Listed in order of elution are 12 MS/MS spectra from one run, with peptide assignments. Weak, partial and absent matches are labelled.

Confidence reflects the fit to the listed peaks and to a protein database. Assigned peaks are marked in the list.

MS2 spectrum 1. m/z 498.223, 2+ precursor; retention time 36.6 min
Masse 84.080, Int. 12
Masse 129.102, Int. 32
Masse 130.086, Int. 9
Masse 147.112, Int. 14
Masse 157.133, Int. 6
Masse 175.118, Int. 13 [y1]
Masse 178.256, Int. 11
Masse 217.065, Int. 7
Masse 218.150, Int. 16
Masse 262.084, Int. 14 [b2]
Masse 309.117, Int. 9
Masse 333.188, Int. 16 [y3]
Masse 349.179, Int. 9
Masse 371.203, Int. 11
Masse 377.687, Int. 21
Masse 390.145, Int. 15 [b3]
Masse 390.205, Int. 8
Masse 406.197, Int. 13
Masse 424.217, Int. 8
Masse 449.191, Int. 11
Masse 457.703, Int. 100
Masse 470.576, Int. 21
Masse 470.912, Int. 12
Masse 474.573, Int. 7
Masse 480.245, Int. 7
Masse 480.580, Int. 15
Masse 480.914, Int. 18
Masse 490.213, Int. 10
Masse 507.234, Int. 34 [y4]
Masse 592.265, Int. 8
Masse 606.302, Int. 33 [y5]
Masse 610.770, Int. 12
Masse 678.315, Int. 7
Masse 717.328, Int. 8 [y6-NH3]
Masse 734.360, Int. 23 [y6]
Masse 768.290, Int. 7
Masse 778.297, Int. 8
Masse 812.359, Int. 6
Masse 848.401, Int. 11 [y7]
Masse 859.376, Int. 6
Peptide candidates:
1. M[+15.9949]NQVC[+71.0371]GTR, 90%

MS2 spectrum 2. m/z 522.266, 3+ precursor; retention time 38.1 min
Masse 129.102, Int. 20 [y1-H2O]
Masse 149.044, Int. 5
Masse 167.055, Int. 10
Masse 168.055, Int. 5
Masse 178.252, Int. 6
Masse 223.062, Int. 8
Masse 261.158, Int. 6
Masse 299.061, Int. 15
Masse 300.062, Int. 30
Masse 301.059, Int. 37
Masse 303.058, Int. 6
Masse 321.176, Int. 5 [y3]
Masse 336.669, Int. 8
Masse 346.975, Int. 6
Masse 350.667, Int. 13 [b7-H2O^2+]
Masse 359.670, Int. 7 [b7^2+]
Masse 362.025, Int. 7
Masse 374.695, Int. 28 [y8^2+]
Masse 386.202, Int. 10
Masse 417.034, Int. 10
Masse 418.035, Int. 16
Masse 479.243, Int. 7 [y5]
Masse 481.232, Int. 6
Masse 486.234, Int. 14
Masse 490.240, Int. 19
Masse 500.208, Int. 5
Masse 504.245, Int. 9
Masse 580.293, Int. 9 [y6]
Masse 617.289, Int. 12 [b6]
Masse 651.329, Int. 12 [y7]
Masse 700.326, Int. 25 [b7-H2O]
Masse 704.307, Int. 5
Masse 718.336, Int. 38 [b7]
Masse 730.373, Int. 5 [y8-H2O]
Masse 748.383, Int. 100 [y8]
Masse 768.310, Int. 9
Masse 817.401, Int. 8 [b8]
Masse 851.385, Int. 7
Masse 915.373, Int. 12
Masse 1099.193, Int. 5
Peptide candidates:
1. KEGSTNTVPATSASSK, 90%

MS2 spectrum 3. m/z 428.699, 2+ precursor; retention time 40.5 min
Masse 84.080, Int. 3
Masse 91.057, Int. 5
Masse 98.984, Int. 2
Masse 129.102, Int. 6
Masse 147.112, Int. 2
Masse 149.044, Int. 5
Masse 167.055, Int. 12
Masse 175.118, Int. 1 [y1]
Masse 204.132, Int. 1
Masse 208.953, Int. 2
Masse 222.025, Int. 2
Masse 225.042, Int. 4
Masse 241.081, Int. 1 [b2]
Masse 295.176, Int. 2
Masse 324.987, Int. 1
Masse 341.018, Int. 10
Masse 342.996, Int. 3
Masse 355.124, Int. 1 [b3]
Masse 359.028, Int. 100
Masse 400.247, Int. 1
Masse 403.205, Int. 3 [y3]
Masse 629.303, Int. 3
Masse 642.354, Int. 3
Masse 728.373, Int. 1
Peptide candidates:
1. (pyro)-QENVNNR, 90%

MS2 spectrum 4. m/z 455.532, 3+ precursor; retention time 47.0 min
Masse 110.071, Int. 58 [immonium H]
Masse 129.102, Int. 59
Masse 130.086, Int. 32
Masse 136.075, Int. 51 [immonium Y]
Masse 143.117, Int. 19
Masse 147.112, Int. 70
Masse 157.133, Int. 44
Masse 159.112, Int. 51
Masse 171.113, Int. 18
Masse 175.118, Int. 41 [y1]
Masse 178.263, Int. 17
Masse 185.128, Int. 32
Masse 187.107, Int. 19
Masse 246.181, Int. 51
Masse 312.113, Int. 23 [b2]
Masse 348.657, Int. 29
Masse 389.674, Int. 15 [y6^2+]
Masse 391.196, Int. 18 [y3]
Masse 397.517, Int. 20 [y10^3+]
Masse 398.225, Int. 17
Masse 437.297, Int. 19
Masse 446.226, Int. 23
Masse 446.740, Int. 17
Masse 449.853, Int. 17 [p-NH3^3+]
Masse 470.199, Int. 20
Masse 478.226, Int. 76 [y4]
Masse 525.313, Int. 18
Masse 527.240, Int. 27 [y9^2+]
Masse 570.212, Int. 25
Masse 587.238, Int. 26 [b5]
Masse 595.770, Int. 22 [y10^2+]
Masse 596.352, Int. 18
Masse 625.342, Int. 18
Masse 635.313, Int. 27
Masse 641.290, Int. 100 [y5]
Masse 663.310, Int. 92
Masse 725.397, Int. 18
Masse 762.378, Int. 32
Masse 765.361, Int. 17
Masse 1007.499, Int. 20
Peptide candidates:
1. C[+71.0371]HGAFHYSSER, 90%

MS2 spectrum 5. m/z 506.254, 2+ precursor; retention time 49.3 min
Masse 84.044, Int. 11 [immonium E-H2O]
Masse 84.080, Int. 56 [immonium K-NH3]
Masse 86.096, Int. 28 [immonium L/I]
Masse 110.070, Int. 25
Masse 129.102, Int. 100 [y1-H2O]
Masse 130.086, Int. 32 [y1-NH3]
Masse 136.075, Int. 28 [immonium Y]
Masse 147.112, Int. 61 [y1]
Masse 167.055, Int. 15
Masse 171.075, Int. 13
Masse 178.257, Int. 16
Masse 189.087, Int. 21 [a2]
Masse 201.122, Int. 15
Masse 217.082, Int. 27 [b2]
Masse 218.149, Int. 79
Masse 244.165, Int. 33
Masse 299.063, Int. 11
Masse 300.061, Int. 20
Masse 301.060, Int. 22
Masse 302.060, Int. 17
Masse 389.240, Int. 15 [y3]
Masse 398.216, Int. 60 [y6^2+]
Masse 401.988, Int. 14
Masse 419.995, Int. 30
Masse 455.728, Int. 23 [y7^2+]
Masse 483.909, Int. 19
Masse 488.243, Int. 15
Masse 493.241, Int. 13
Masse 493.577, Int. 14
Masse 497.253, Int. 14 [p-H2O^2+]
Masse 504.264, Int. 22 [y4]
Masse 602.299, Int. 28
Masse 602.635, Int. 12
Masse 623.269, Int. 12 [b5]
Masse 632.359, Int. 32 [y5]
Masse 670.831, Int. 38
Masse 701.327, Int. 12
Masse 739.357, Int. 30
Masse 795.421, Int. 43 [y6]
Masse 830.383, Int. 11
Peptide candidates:
1. TDYKDIEK, 99%

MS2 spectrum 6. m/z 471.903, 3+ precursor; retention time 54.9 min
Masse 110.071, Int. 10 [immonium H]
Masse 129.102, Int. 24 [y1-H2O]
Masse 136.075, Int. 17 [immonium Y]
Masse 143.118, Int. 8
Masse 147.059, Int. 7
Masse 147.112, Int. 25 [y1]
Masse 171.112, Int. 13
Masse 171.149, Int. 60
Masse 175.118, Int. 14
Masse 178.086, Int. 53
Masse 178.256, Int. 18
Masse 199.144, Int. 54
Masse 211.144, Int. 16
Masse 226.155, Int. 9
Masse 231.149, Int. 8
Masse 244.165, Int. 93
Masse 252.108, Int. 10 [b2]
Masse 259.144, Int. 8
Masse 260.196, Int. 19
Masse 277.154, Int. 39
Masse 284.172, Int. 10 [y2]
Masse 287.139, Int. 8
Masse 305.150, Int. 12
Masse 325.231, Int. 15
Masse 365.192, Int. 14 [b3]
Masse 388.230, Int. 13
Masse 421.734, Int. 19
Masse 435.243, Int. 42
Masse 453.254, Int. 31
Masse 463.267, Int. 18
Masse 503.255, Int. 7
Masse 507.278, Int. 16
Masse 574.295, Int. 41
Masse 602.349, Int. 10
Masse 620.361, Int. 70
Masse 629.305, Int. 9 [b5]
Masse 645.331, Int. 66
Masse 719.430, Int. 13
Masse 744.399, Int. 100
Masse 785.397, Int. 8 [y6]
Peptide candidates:
1. HNLYTC[+71.0371]EVVHK, 90%
Apparently also in the isolation window: VVVAADVNR, 2+, precursor 471.77. Ions: 175.118 [y1] | 199.144 [b2] | 388.230 [y3] | 503.255 [y4] | 574.295 [y5] | 645.331 [y6] | 744.399 [y7]

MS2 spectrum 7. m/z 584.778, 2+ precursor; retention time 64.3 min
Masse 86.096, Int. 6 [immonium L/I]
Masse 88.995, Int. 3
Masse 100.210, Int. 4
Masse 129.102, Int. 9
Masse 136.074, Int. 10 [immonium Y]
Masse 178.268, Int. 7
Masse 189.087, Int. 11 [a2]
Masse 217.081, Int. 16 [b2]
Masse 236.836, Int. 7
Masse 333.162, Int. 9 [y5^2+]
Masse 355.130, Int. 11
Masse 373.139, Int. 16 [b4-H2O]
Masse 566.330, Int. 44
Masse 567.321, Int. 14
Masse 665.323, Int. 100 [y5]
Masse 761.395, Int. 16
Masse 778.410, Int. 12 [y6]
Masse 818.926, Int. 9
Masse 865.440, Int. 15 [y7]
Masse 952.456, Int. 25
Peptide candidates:
1. DTSSLPEYTR, 90%

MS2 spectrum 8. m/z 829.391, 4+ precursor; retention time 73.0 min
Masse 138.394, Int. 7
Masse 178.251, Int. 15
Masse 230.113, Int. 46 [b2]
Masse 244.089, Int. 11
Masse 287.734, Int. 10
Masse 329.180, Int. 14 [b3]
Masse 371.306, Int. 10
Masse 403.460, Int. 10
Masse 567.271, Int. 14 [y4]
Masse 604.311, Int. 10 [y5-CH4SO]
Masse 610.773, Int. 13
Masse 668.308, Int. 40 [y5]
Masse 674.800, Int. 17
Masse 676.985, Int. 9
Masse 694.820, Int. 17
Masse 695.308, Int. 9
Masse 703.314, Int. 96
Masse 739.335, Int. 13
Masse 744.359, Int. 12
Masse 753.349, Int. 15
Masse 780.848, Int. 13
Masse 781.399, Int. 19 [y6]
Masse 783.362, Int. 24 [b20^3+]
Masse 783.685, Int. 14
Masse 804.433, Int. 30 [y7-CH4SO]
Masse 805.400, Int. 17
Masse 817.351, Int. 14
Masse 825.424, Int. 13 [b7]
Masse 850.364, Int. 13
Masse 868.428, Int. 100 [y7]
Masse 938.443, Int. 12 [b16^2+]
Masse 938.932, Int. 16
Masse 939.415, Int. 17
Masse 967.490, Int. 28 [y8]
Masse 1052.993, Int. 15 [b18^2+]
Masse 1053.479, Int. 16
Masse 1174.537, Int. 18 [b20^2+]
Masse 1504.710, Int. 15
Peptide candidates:
1. TQVPHVYTM[+15.9949]SPTKEEMTQNEVSITC[+71.0371]M[+15.9949]VK, 45%
2. TQVPHVYTMSPTKEEM[+15.9949]TQNEVSITC[+71.0371]M[+15.9949]VK, 45%
Positional isomers that this scan does not fully resolve.

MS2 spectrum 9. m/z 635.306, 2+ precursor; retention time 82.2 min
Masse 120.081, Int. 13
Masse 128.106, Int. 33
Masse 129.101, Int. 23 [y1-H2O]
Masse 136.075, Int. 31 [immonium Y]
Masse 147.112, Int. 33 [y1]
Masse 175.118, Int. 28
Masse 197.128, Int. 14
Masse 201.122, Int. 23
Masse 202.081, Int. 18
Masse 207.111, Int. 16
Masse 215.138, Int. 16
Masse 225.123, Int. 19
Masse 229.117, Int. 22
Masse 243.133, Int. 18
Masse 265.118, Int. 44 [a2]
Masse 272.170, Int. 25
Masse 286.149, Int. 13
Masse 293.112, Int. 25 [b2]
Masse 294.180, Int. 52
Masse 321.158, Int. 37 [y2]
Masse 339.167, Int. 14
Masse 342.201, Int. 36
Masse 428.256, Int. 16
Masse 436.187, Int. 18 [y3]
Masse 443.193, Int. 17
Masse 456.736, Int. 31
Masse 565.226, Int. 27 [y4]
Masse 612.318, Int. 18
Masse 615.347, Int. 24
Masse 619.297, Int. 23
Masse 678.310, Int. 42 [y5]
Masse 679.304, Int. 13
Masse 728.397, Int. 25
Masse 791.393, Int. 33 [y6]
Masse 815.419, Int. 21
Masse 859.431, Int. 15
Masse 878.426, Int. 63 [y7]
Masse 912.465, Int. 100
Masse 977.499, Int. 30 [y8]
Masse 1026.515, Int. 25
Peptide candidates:
1. EYVSLLEDC[+71.0371]K, 90%

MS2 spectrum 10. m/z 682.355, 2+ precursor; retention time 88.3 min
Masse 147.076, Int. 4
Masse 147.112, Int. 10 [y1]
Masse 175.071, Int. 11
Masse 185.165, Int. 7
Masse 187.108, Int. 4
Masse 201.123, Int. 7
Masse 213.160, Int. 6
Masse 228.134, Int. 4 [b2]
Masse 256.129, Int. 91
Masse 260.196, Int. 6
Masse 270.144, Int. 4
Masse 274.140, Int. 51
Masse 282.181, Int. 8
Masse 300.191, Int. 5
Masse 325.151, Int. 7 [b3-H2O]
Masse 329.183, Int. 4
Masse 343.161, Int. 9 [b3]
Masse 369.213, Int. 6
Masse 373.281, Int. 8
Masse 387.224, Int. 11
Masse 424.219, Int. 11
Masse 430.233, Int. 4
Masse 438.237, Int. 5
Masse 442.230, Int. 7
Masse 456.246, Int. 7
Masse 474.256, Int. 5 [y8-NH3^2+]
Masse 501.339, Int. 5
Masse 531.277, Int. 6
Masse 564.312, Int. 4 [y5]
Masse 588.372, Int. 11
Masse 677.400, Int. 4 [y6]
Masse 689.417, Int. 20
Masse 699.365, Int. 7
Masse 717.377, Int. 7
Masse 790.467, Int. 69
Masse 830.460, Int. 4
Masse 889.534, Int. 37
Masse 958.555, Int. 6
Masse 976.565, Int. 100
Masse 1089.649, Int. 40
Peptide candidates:
1. LNDGC[+71.0371]IIGFNVK, 90%
Apparently also in the isolation window: SSVLSVTTSQLIK, 2+, precursor 681.90. Ions: 175.071 [b2] | 260.196 [y2] | 274.140 [b3] | 373.281 [y3] | 387.224 [b4] | 501.339 [y4] | 588.372 [y5] | 689.417 [y6] | 790.467 [y7] | 889.534 [y8] | 976.565 [y9] | 1089.649 [y10]

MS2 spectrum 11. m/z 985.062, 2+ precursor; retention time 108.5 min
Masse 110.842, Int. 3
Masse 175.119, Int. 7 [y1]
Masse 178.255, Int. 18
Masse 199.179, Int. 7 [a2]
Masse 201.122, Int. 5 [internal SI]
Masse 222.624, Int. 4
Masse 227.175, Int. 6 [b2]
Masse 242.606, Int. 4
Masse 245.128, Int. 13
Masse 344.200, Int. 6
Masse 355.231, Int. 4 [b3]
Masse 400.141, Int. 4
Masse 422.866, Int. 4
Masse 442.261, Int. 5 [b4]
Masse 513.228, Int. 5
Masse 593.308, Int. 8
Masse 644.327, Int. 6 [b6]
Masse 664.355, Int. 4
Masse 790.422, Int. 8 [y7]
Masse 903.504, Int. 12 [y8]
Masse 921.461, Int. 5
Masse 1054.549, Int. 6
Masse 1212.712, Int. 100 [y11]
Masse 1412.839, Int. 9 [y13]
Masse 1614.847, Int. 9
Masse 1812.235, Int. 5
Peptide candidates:
1. LIQSDSIPLVLASVAC[+71.0371]IR, 90%

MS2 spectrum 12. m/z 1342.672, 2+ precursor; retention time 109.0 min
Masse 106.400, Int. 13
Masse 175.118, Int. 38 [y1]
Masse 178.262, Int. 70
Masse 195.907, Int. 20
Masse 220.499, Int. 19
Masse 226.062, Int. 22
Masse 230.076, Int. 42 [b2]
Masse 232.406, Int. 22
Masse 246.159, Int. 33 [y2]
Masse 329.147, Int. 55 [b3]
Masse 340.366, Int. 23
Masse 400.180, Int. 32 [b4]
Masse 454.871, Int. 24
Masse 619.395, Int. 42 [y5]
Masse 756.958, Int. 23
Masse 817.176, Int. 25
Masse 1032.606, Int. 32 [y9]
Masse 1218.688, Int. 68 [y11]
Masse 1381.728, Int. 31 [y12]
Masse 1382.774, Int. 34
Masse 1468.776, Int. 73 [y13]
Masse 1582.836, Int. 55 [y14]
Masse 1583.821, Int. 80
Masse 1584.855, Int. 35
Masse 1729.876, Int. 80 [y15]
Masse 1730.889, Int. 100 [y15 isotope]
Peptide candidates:
1. NDVAQGQEIFNSYGELSNVFLLAR, 99%

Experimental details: Yeast (Saccharomyces cerevisiae) strains expressing HA-tagged Tom40 or a Tom40-18 variant were compared with a pdr5-deletion strain carrying the empty p426-ADH vector, four replicates each. The design likely probes proteins associated with the mitochondrial outer membrane translocase Tom40. Digestion protease: trypsin. Precursor fragmentation: HCD.